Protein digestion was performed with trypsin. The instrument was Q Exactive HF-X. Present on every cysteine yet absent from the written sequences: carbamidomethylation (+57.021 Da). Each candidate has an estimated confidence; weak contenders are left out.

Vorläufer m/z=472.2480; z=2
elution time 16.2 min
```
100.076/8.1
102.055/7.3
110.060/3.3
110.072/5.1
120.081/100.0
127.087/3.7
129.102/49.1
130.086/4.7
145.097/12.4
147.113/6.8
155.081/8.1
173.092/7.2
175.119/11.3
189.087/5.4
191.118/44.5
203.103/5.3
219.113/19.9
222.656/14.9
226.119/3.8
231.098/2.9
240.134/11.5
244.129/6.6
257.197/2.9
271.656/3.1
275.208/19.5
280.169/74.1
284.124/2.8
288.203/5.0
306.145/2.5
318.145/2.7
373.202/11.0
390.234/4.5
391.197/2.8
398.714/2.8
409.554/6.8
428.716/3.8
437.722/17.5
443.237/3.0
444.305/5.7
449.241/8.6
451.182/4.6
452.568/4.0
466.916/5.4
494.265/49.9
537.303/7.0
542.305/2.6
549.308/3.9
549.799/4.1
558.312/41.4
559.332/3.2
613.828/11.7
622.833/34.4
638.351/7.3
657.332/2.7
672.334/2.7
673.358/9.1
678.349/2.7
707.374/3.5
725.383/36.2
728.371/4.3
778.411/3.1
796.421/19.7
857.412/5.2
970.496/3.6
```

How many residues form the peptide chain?
8 amino acid residues.

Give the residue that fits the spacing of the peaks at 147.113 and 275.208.
The spacing of 128.095 matches lysine (K), whose residue mass is 128.095.

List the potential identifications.
* FASTFDKK | near certain

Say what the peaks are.
imm F at 120.081 | y1-H2O at 129.102 | y1-NH3 at 130.086 | y1 at 147.113 | a2 at 191.118 | b2 at 219.113 | y2-H2O at 257.197 | y2 at 275.208 | b3 at 306.145 | y3 at 390.234 | int(FDK) at 391.197 | y7++ at 398.714 | int(STFD) at 451.182 | y4 at 537.303 | y5 at 638.351 | y6-H2O at 707.374 | y6 at 725.383 | y7-H2O at 778.411 | y7 at 796.421

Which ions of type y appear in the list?
y1, y2, y3, y4, y5, y6 and y7.

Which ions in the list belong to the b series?
b2 and b3.

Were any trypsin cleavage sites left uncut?
Yes, 1; the enzyme did not cut after K7.